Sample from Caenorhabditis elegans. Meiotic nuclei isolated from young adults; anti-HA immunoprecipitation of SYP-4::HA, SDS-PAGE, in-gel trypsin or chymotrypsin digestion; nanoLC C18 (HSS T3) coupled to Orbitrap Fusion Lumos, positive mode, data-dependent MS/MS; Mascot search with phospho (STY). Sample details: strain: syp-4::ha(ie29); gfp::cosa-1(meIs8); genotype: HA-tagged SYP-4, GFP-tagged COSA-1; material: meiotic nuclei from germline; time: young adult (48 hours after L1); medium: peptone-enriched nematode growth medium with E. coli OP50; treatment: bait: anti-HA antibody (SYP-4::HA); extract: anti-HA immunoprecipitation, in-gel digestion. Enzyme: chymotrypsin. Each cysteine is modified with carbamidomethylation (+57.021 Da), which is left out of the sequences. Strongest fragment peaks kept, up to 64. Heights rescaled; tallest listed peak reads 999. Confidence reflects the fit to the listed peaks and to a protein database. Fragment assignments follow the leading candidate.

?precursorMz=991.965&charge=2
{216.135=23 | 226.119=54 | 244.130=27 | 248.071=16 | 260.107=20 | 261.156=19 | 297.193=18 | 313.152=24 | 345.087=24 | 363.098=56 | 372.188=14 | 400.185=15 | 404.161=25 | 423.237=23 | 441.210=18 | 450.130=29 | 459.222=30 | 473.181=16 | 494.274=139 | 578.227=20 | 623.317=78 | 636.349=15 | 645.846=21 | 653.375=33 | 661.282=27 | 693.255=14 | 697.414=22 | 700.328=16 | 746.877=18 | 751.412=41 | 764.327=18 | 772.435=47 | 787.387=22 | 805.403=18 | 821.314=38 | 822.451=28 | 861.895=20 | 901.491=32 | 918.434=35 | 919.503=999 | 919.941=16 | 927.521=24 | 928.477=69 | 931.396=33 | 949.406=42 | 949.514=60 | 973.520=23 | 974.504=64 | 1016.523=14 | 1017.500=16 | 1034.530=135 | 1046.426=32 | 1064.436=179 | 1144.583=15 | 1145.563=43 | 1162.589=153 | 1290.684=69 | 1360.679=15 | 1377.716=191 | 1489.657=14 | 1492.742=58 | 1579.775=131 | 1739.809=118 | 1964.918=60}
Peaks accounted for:
| m/z | ion |
|---|---|
| 423.237 | y3 +RTF |
| 494.274 | y4 +A |
| 623.317 | y5 +E |
| 751.412 | y6 +K |
| 822.451 | y7 +A |
| 919.503 | y8 +P |
| 1034.530 | y9 +D |
| 1162.589 | y10 +Q |
| 1290.684 | y11 +K |
| 645.846 | y11++ |
| 1377.716 | y12 +S |
| 1492.742 | y13 +D |
| 746.877 | y13++ |
| 1579.775 | y14 +S |
| 1739.809 | y15 +C |
| 919.941 | y16++ +V |
| 244.130 | b3 +GSV |
| 404.161 | b4 +C |
| 693.255 | b7 +SDS |
| 949.406 | b9 +KQ |
| 1064.436 | b10 +D |
| 1489.657 | b14 |
| 901.491 | y8-H2O |
| 1016.523 | y9-H2O |
| 1017.500 | y9-NH3 |
| 1144.583 | y10-H2O |
| 1145.563 | y10-NH3 |
| 1360.679 | y12-NH3 |
| 861.895 | y15-NH3++ |
| 226.119 | b3-H2O |
| 473.181 | b5-H2O |
| 931.396 | b9-H2O |
| 1046.426 | b10-H2O |
| 216.135 | a3 |
| 248.071 | int CS |
| 260.107 | int VC |
| 297.193 | int PAK |
| 345.087 | int CSD-H2O |
| 363.098 | int CSD |
| 372.188 | int KQD |
| 450.130 | int CSDS |
| 459.222 | int DSKQ |
| 653.375 | int PAKEAR |
Matches:
  GSVCSDSKQDPAKEARTF	0.99
PTMs: only the fixed ones; Elemental formula: C81H131N25O31S; Monoisotopic mass: 1981.9164 Da; Cleavages seen: 14 of 17; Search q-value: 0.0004; Taxon: Caenorhabditis elegans; Observed mass: 1981.915 Da; Termini: one end was not made by the enzyme